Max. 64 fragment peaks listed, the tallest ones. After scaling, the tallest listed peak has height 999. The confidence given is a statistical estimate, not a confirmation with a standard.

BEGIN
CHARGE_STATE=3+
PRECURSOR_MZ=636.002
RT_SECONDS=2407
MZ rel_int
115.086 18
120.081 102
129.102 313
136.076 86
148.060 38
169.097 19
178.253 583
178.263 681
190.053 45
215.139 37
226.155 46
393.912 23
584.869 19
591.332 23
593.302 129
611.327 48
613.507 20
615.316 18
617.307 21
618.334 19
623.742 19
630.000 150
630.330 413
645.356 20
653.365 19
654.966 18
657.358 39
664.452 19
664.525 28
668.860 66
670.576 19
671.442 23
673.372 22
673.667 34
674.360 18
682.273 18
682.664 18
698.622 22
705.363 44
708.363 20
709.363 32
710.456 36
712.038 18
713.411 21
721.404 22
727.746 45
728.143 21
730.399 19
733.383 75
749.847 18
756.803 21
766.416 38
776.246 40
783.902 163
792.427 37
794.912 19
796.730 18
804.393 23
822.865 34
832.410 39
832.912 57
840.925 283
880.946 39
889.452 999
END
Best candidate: KPNTEYAFRLAARSPQG (highly likely)
Modified residues: none | Share of listed intensity explained: 50% | Cleavages seen: 7 of 16 | Protein's organism: Homo sapiens | Precursor neutral mass: 1904.984 Da | Order not shown by the fragments: Y6-A7, F8-A11, A12-G17
Fragment matches:
y16++ 889.45
precursor-NH3+++ 630.33
y15++ 840.93
y14++ 783.90
precursor-H2O+++ 630.00
y16+++ 593.30
immonium F 120.08
immonium Y 136.08
y13++ 733.38
y12++ 668.86
y15-NH3++ isotope 832.91
b2 226.16
y15-NH3++ 832.41
y16-NH3++ 880.95
b7 804.39
b14-NH3++ 794.91
y6 615.32

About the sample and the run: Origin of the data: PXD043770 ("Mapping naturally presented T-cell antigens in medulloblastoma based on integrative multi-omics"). Organism of origin: Homo sapiens. Take into account that no protease digestion was applied to these peptides. The measurements used Orbitrap Fusion Lumos as the mass spectrometer and HCD for fragmentation.